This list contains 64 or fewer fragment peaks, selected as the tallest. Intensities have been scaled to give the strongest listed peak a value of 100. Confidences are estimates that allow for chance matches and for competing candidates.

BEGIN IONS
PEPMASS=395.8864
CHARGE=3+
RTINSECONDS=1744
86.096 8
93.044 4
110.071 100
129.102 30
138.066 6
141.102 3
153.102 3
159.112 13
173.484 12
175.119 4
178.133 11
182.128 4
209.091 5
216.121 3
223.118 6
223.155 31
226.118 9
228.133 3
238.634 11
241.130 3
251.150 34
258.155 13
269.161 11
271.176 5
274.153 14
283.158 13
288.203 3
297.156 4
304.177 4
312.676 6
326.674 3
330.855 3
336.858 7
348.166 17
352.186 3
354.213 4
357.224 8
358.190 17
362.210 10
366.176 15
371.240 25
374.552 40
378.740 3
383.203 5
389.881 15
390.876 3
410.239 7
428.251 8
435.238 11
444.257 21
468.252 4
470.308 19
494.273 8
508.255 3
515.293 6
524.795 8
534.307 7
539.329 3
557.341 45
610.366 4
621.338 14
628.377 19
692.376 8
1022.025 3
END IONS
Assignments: 86.096 immonium L/I; 110.071 immonium H; 223.155 a2; 238.634 b4-18^2; 251.150 b2; 271.176 y2-17; 274.153 b5-18^2; 283.158 b5^2; 288.203 y2; 326.674 b6^2; 348.166 b3-18; 366.176 b3; 371.240 y3-64; 374.552 prec-64^3; 389.881 prec-18^3; 428.251 int LDKA; 435.238 y3; 468.252 y8^2; 470.308 y4-64; 494.273 b4; 524.795 y9^2; 534.307 y4; 557.341 y5-64; 621.338 y5; 628.377 y6-64; 692.376 y6
Sequence: HLDKASVM(+15.99)RL
ID confidence: very strong, 99%
PTMs: oxidation on M8
Elemental formula: C50H88N16O15S
Monoisotopic mass: 1184.6336 Da
Precursor error: +3.2 ppm
Matched intensity: 65%
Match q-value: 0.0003
Precursor neutral mass: 1184.637 Da
Residues the ladder does not order: R9-L10

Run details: In terms of species, the sample is from Homo sapiens. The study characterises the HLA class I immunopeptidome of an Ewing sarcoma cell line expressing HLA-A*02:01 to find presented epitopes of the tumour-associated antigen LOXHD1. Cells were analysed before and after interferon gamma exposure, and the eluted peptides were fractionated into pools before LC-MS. Sample details: run type: fraction series; strain: SK-N-MC expressing HLA-A*02:01; material: cells; health: Ewing sarcoma; treatment: interferon gamma; dose: 100 IU/mL; time: 24 h; extract: HLA class I peptides (bb7.2 immunoprecipitation); fraction: 9. Peptides analyzed as is, no protease digest. Recorded with HCD fragmentation (instrument: Orbitrap Fusion).